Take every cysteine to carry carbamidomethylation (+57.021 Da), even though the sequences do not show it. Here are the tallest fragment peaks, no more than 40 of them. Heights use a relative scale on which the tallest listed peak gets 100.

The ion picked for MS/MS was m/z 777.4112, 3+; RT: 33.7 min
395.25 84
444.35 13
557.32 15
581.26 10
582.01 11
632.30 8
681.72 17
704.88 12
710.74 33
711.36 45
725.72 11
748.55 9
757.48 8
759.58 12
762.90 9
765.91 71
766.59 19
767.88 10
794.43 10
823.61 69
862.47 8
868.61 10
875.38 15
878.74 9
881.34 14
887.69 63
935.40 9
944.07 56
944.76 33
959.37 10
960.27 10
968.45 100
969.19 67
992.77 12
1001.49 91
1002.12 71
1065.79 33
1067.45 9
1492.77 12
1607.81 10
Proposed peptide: SLKDLKDGATVLVSSNVADYGR + a sodium ion in place of a proton (+21.982 Da) (site open)
Match confidence: 90%
Protein's organism: Lactiplantibacillus plantarum
Observed mass: 2329.212 Da
Annotated peaks: 395.25 y3 | 444.35 b4 | 557.32 b5 | 581.26 y5 | 582.01 y11-H2O++ | 632.30 b12++ | 681.72 b13++ or y13-H2O++ | 710.74 y20+++ | 725.72 b14++ | 748.55 y21+++ | 794.43 y7 | 823.61 y16++ | 862.47 b8-NH3 | 875.38 b17++ | 881.34 y8 | 887.69 y17++ | 944.07 y18++ | 968.45 y9 | 1001.49 y19++ | 1065.79 y20++ | 1067.45 y10

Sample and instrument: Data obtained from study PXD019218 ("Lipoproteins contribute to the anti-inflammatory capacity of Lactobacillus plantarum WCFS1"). Organism(s): Lactiplantibacillus plantarum WCFS1. Experimental condition: strain: WCFS1; material: culture supernatant proteins; medium: chemically defined medium; extract: TCA precipitation, SDS-PAGE gel slices; genotype: lgt deletion mutant; fraction: gel slice 5. The proteins were cleaved with trypsin. Instrument used: LTQ Orbitrap. Fragmentation used: CID. Fragment tolerance: 0.5 m/z.